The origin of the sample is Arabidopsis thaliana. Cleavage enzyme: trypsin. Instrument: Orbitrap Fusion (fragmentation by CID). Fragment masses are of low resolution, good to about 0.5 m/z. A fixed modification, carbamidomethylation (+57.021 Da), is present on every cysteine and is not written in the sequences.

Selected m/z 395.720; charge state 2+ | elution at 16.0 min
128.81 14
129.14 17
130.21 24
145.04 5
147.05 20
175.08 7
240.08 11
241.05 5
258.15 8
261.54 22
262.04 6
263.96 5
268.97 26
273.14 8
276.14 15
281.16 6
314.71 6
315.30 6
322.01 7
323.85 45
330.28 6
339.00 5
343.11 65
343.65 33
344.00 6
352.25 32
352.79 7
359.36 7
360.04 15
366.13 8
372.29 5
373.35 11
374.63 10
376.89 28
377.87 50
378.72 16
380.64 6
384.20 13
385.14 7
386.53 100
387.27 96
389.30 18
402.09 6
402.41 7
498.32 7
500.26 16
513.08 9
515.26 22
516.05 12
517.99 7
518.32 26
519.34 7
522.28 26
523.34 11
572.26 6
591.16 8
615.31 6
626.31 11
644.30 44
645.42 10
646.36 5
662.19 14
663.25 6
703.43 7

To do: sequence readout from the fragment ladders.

Charge 2+ and m/z 395.720 put the neutral mass of the precursor at 789.425 Da.

y ions read from the C-terminal end; the starting point is water plus a proton (19.018):
y1 147.05: +128.03 = K/Q
y2 276.14: +129.09 = E
y3 389.30: +113.16 = L/I
y4 518.32: +129.02 = E
y6 703.43: +185.11 = a mass that would fit A + N, or G + K/Q
From the end of the y ladder to the whole peptide (MH+): 87.00 = S

In the b series, reading runs from the N-terminus and begins at a proton (1.007):
b2 145.04: +144.03 = a mass that would fit G + S
b3 273.14: +128.10 = K/Q
b4 402.09: +128.95 = E
b5 515.26: +113.17 = L/I
b6 644.30: +129.04 = E
What is left from the last b ion to MH+ less water: 128.12 = K/Q

Between the cleavages of b 145.04 and y 703.43, by the precursor mass: 57.03 = G

Matched to SGKEIEK, 789.423 Da calc. The steps do not tell L from I or K from Q, so the letters chosen there are not shown by the ladders.

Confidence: high
Annotated peaks: y1-H2O at 129.14, b2 at 145.04, y1 at 147.05, y2-H2O or b5^2+ at 258.15, b3 at 273.14, y2 at 276.14, y5^2+ at 323.85, y6^2+ at 352.25, y3-NH3 at 372.29, b4-H2O at 384.20, prec-H2O^2+ at 386.53, y3 at 389.30, b4 at 402.09, b5-NH3 at 498.32, y4-H2O at 500.26, b5 at 515.26, y4 at 518.32, y4 isotope at 519.34, b6-H2O at 626.31, b6 at 644.30, b6 isotope at 645.42, y6 at 703.43